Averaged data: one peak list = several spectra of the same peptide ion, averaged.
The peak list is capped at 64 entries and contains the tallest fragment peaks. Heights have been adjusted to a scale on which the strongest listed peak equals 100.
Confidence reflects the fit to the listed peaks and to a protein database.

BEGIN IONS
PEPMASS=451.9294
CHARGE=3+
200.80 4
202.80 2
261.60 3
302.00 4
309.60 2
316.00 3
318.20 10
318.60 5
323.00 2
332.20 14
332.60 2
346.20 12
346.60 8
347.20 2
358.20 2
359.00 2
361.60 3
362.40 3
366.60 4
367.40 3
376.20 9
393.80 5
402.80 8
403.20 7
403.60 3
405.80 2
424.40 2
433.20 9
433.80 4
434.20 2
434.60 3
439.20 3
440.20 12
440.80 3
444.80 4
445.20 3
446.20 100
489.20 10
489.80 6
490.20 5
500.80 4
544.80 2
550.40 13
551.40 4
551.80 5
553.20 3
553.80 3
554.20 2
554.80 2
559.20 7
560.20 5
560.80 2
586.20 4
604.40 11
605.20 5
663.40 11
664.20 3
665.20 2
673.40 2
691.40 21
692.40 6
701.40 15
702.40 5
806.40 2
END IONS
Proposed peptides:
1) LHSIVLSDIQTK (confidence 99%)
Modified residues: none
Formula: C60H104N16O19
Theoretical neutral mass: 1352.7664 Da
Share of listed intensity explained: 53%
Cleavages seen: 5 of 11
Assignments:
y3	376.20
y4	489.20
y5	604.40
y6	691.40
y6 2+	346.20
y7 2+	402.80
b5	550.40
b6	663.40
b6 2+	332.20
b8 2+ or b4-H2O	433.20
precursor-H2O 3+	446.20
b5 iso1	551.40
y6 iso1	692.40

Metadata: The analysed material came from Danio rerio. These are CID spectra. Fragment m/z values are accurate only to about 0.5.